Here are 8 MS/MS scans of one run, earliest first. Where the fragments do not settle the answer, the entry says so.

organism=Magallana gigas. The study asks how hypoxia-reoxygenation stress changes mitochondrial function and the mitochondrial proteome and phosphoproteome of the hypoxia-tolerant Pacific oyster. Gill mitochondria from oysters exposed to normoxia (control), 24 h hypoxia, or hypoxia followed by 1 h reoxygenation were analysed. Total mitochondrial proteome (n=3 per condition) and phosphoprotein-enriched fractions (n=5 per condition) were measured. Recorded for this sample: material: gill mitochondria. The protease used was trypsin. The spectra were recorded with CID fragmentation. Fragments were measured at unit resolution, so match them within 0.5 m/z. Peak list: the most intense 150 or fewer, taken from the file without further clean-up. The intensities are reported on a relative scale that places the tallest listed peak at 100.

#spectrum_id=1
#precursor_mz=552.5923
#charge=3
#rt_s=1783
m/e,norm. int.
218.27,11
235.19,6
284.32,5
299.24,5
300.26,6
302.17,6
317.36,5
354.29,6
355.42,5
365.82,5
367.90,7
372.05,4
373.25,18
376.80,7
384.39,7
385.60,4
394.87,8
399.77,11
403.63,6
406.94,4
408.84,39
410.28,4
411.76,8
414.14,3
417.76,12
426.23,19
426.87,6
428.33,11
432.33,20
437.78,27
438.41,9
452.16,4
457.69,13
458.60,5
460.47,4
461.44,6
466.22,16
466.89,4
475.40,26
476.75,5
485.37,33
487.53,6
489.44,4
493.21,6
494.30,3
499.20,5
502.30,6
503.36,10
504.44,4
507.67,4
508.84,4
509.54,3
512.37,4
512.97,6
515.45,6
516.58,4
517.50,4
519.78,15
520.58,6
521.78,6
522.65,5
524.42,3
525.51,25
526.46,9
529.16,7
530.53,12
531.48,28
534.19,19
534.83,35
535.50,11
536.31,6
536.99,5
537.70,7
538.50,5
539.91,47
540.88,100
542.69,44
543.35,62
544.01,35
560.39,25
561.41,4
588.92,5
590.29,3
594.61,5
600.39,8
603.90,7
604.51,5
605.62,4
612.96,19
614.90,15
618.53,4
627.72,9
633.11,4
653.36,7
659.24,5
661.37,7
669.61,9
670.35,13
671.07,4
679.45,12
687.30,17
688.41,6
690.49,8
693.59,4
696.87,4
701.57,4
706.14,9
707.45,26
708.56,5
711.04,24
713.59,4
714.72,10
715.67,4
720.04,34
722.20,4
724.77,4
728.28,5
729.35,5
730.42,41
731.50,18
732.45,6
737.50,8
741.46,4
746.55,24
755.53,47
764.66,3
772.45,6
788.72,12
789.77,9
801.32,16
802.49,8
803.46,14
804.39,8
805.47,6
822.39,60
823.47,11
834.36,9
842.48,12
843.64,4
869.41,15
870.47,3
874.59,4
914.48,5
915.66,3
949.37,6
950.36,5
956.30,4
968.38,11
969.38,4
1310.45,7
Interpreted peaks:
y2: 218.27
y3: 317.36
b8-H2O++: 408.84
b4-H2O: 410.28
y7++: 411.76
b8++: 417.76
b4: 428.33
y4: 432.33
b9-H2O++: 466.22
b9++: 475.40
y8++: 485.37
y9-H2O++: 519.78
b10-H2O++: 539.91
b5: 543.35
y5: 560.39
y5 isotope: 561.41
b6: 600.39
b11++: 612.96
y11++: 614.90
y12++: 679.45
b7: 687.30
b7 isotope: 688.41
y6: 707.45
y6 isotope: 708.56
b13-H2O++: 711.04
y13++: 714.72
b13++: 720.04
b14-H2O++: 746.55
b14++: 755.53
y7: 822.39
y7 isotope: 823.47
b8: 834.36
b9: 949.37
Best hit: KVAEN(+0.98)GSM(+15.99)DFQDVAK
How sure: probable
Other candidates: nothing close
Mods: deamidation on N5 and oxidation on M8 | Chemical formula: C69H110N18O27S

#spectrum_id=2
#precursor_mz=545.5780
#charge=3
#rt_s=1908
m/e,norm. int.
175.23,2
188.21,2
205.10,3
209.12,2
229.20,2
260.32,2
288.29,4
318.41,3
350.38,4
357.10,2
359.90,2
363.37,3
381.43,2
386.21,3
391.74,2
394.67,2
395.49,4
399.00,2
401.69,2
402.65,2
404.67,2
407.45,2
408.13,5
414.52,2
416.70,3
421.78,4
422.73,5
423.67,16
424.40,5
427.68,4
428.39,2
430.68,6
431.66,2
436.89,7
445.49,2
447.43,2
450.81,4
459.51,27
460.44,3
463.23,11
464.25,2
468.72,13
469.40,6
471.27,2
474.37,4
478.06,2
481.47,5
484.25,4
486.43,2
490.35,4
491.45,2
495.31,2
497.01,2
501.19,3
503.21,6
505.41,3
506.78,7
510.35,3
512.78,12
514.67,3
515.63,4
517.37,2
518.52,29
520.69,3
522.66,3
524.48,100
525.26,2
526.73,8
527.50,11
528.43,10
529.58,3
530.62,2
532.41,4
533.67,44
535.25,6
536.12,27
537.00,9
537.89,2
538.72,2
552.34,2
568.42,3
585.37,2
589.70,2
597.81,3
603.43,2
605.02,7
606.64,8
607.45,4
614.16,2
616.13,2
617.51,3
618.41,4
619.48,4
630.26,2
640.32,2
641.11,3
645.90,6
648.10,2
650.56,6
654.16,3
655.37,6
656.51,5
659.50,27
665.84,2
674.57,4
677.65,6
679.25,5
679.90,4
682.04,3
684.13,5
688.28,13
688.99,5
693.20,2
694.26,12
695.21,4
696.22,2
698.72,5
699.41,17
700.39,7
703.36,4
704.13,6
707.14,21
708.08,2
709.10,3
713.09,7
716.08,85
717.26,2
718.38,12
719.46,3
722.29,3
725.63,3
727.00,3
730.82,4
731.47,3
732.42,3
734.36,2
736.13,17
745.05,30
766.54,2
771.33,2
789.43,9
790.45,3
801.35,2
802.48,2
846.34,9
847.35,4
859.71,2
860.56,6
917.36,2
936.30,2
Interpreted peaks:
b2: 205.10
y6++: 423.67
y7++: 459.51
b4: 474.37
b9-H2O++ or b9-NH3++: 533.67
y4: 552.34
b10++: 606.64
y10++: 659.50
b11++: 688.28
y11++: 716.08
b6: 718.38
b6 isotope: 719.46
b12-H2O++: 736.13
b12++: 745.05
b7 or y12++: 789.43
y6: 846.34
y6 isotope: 847.35
Best hit: GM(+15.99)LREDAM(+31.99)MEYLK
How sure: possible
Other candidates: GM(+15.99)LREDAMM(+31.99)EYLK (possible)
Positional isomers that this scan does not fully resolve.

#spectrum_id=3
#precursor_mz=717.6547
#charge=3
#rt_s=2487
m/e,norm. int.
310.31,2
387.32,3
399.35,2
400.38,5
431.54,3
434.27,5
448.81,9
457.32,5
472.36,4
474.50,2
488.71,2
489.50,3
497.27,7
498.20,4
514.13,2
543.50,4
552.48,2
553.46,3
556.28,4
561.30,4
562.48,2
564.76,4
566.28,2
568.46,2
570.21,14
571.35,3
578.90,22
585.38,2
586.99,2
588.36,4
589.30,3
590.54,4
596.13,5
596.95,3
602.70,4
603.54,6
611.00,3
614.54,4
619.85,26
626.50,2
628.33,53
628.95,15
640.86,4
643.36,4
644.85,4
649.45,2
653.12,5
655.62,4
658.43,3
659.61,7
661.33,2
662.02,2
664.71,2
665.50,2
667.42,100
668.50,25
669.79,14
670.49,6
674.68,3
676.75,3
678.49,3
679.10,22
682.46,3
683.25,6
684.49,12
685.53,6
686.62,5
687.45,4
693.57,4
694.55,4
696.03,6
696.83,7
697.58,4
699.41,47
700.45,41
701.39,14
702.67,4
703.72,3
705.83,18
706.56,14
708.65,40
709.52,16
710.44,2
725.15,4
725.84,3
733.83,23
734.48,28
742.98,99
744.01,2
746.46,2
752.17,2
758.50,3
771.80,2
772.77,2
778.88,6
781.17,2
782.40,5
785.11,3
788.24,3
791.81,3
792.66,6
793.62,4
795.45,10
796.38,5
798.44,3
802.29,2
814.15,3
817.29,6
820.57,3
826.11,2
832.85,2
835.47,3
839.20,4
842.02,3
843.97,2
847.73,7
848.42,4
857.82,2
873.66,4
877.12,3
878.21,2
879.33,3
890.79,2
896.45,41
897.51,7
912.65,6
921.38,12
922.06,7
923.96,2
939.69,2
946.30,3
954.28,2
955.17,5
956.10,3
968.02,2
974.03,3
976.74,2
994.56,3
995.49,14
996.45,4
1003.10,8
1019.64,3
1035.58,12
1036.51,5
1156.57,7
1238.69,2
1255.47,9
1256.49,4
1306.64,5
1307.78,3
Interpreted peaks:
b8++ or y7++: 448.81
y3: 457.32
y4: 570.21
y4 isotope: 571.35
b10++: 578.90
y10++ or b11++: 628.33
y5: 667.42
y5 isotope: 668.50
b12-H2O++: 669.79
b12++: 679.10
b13-H2O++ or y12-H2O++: 733.83
y12++ or b13++: 742.98
y6: 795.45
y6 isotope: 796.38
y7 or b8: 896.45
b16++ or y15++: 921.38
y8: 995.49
y8 isotope: 996.45
b10: 1156.57
b11: 1255.47
b11 isotope: 1256.49
Best hit: N(+0.98)GHNENDNPYVTQPIM(+15.99)YK
How sure: unlikely
Other candidates: NGHNEN(+0.98)DNPYVTQPIM(+15.99)YK (unlikely); NGHN(+0.98)ENDNPYVTQPIM(+15.99)YK (unlikely)
Positional isomers that this scan does not fully resolve.

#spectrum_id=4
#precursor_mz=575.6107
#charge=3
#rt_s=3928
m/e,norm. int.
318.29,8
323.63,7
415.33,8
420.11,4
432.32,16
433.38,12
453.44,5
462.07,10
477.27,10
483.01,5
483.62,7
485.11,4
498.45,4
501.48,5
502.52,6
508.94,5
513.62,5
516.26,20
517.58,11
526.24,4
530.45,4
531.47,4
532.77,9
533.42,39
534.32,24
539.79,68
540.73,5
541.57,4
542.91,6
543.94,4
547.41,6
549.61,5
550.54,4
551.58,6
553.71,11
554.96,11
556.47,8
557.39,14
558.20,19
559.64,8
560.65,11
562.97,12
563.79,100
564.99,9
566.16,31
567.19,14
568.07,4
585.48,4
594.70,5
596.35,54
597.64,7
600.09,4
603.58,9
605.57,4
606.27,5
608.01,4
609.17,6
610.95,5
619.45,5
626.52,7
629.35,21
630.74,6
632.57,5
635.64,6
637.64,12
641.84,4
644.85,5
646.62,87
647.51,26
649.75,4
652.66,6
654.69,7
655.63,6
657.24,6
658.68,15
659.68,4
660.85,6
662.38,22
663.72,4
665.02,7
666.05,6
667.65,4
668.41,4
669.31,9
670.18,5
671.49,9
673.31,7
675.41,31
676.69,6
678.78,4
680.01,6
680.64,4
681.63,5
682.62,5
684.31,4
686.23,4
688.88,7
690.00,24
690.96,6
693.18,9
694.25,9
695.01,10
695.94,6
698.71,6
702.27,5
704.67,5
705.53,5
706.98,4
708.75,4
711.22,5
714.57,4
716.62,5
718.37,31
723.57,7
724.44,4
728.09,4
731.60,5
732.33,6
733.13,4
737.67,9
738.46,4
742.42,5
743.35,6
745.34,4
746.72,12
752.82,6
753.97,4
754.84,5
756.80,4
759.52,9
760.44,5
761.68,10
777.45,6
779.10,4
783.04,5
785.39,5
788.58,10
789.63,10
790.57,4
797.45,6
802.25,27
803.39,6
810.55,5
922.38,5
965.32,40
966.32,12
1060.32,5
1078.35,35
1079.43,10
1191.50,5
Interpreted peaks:
y3: 318.29
y4: 432.32
y8++: 462.07
y5-NH3: 516.26
y5: 533.42
b9++: 539.79
b10++: 596.35
y6-NH3: 629.35
y6 or b11++: 646.62
b6: 673.31
b12-H2O++: 695.01
y13++: 746.72
y7: 759.52
y7 isotope: 760.44
b14++: 789.63
b7: 802.25
b7 isotope: 803.39
b8: 965.32
b8 isotope: 966.32
b9: 1078.35
b9 isotope: 1079.43
b10: 1191.50
Best hit: MTDPDLEYLITNGNK selected as M+1
How sure: likely
Other candidates: MTDPDLEYLITN(+0.98)GNK (unlikely)
The extra dalton could be deamidation or an isotope peak.
Source protein: Uncharacterized protein (A0A8W8N5J1) | Organism: Magallana gigas

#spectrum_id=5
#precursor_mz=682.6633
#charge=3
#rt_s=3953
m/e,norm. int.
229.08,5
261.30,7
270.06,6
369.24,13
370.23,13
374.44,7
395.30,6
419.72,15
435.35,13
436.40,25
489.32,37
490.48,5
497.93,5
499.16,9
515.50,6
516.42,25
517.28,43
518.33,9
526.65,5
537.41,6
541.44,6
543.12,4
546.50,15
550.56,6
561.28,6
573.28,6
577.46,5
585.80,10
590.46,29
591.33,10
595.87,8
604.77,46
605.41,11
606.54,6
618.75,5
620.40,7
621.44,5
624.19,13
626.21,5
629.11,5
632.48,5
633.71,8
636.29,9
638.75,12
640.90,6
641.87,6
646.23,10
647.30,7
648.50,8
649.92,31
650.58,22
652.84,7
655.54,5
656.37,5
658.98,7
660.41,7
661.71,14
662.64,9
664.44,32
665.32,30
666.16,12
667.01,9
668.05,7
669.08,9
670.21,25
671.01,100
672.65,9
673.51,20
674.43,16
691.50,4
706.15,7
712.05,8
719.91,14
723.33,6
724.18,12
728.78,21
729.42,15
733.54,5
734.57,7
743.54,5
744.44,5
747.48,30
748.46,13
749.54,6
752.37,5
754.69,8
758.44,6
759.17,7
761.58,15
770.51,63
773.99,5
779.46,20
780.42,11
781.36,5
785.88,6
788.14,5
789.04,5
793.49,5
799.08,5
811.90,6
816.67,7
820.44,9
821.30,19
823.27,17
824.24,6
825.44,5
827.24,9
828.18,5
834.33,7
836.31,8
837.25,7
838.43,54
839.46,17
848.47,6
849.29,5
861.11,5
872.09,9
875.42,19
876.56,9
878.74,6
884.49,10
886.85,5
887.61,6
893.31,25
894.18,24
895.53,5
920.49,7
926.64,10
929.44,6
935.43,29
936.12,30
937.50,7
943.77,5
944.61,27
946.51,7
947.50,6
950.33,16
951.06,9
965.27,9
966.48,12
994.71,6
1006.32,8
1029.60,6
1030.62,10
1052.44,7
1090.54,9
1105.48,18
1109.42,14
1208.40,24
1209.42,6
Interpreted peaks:
y2: 261.30
y4: 489.32
y4 isotope: 490.48
b6: 561.28
y5: 590.46
y5 isotope: 591.33
b13++: 604.77
y13++: 661.71
y6: 691.50
b7: 724.18
b15++: 728.78
b16-H2O++: 770.51
b16++: 779.46
y7-H2O: 820.44
y7: 838.43
y7 isotope: 839.46
y8: 937.50
y18++: 944.61
b10: 965.27
b11: 1052.44
b12: 1109.42
b13: 1208.40
b13 isotope: 1209.42
Best hit: SAN(+0.98)GTEYGLASGVFTTDINK
How sure: probable
Other candidates: nothing close
Mods: deamidation on N3 | Chemical formula: C88H136N22O34

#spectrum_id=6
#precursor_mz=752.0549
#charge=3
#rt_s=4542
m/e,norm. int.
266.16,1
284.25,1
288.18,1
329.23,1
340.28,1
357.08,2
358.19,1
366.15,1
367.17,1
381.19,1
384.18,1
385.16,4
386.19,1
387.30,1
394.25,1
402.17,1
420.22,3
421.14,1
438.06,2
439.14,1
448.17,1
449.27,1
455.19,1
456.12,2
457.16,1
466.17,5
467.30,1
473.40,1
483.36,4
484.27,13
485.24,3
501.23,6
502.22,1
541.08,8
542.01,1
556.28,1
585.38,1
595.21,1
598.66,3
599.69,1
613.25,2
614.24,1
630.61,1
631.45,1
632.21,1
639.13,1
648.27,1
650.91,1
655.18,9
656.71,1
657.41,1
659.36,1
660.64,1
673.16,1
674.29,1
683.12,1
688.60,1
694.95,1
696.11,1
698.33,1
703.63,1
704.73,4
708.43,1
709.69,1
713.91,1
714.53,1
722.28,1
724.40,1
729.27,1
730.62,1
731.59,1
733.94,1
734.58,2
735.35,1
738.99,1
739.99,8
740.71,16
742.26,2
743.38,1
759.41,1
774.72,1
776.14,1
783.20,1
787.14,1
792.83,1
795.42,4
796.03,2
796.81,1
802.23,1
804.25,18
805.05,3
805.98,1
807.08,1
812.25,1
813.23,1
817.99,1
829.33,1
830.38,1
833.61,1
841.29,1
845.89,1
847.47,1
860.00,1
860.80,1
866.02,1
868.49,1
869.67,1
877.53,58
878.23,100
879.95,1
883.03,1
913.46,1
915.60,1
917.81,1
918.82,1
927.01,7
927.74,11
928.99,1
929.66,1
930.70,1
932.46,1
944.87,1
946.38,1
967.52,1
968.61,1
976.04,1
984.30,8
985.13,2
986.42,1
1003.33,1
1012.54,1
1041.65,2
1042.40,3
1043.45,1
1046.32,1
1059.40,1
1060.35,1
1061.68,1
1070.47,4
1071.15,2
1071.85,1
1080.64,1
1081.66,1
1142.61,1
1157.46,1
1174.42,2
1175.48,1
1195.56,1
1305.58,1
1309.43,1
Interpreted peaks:
b4-NH3: 385.16
b4-NH3 isotope: 386.19
b5-H2O: 483.36
y8++ or b5-NH3: 484.27
b5: 501.23
b5 isotope: 502.22
y9++: 541.08
y10++: 598.66
y11++: 655.18
y12++: 704.73
y13++: 739.99
y14++: 804.25
y15++: 877.53
y16++: 927.01
y17++: 984.30
b10-NH3: 1042.40
b10-NH3 isotope: 1043.45
y19++: 1070.47
Best hit: N(+0.98)GDNVFQAVIDLPKGEYVFK
How sure: probable
Other candidates: NGDN(+0.98)VFQAVIDLPKGEYVFK (unlikely)
Positional isomers that this scan does not fully resolve.
Mods: deamidation on N1 | Chemical formula: C104H156N24O32

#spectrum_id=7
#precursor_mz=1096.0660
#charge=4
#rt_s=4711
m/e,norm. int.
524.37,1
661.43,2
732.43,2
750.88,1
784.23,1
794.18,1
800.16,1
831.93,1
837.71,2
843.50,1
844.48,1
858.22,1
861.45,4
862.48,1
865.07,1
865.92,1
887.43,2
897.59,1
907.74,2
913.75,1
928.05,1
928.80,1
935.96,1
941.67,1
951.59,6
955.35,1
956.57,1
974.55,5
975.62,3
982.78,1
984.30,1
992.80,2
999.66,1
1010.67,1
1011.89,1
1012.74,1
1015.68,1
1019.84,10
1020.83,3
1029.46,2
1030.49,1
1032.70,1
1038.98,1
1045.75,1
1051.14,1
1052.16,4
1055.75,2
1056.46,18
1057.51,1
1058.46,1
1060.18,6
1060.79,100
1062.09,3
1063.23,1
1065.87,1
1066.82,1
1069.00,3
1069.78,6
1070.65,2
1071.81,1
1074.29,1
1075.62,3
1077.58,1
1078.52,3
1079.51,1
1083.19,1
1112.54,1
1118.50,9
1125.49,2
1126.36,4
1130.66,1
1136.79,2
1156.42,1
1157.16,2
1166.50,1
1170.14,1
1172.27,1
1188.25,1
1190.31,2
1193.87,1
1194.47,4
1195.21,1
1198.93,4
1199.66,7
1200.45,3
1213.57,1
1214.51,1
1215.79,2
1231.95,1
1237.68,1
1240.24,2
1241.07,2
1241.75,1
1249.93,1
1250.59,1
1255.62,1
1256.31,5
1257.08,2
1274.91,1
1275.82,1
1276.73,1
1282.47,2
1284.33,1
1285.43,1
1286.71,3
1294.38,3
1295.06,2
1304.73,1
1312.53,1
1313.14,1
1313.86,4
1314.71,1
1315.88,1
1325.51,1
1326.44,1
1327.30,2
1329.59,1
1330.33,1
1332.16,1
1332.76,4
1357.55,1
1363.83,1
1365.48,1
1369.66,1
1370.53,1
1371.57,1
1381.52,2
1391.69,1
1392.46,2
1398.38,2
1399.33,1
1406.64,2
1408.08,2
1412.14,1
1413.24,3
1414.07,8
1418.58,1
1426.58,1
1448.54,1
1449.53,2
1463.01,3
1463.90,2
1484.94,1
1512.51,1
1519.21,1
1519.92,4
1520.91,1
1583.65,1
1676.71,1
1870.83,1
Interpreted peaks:
y6: 732.43
y7: 861.45
y7 isotope: 862.48
y8: 974.55
y8 isotope: 975.62
y17++: 1019.84
y18++: 1069.00
y19++: 1125.49
y20-H2O++: 1190.31
b25++: 1398.38
b26++: 1463.01
Best hit: AAPFNNWLDGAKEDLLDIFIVHSVEEIQQLLEAHETFK selected as M+1
How sure: likely
Other candidates: AAPFNN(+0.98)WLDGAKEDLLDIFIVHSVEEIQQLLEAHETFK (unlikely); AAPFN(+0.98)NWLDGAKEDLLDIFIVHSVEEIQQLLEAHETFK (unlikely)
Source protein: Alpha-actinin, sarcomeric (CGI_10003110, K1RH58) | Organism: Magallana gigas

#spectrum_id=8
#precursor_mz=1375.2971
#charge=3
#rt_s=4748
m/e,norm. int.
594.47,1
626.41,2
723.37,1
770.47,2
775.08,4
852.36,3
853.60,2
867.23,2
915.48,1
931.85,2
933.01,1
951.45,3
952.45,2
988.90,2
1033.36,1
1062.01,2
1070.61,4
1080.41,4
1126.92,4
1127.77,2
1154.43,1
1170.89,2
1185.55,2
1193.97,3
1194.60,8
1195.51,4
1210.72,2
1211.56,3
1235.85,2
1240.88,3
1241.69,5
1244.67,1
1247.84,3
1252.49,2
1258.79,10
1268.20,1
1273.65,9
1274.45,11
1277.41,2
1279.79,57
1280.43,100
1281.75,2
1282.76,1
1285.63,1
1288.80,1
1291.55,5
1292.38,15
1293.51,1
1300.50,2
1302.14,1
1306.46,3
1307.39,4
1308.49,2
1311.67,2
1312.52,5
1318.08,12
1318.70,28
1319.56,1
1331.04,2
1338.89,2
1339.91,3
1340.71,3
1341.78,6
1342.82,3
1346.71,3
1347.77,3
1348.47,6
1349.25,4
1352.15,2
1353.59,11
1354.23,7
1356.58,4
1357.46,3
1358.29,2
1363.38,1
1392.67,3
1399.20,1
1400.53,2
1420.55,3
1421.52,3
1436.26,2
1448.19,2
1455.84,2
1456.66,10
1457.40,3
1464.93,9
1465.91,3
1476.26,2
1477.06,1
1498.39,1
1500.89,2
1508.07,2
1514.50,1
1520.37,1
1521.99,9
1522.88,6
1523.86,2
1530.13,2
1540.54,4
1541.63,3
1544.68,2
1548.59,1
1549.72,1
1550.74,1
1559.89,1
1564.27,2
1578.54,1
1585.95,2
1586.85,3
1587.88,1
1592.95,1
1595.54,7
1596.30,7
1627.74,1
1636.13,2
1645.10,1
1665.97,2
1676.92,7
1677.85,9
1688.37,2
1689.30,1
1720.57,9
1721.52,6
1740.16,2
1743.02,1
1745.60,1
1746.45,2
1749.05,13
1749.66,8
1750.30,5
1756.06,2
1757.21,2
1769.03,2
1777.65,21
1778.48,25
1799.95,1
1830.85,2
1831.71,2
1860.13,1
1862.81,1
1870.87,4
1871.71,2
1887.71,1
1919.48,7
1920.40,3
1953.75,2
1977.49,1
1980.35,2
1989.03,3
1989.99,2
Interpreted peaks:
y8: 852.36
y9: 951.45
y9 isotope: 952.45
y19++: 1070.61
y11: 1194.60
y11 isotope: 1195.51
b11: 1211.56
y23++: 1292.38
y35+++: 1318.70
b24++: 1352.15
y13: 1420.55
y13 isotope: 1421.52
b26++: 1464.93
y27++ or b27++: 1521.99
b14: 1540.54
b14 isotope: 1541.63
y30++: 1720.57
y31++: 1749.05
y32++: 1777.65
y34++: 1919.48
b36++: 1989.03
Best hit: VADPWGGSYM(+15.99)MESLTNDIYDEALKLINEVEEMGGMAK selected as M+1
How sure: possible
Other candidates: VADPWGGSYMM(+15.99)ESLTNDIYDEALKLINEVEEMGGMAK selected as M+1 (possible)
Positional isomers that this scan does not fully resolve.
Source protein: methylmalonyl-CoA mutase (CGI_10009501, K1QE55) | Organism: Magallana gigas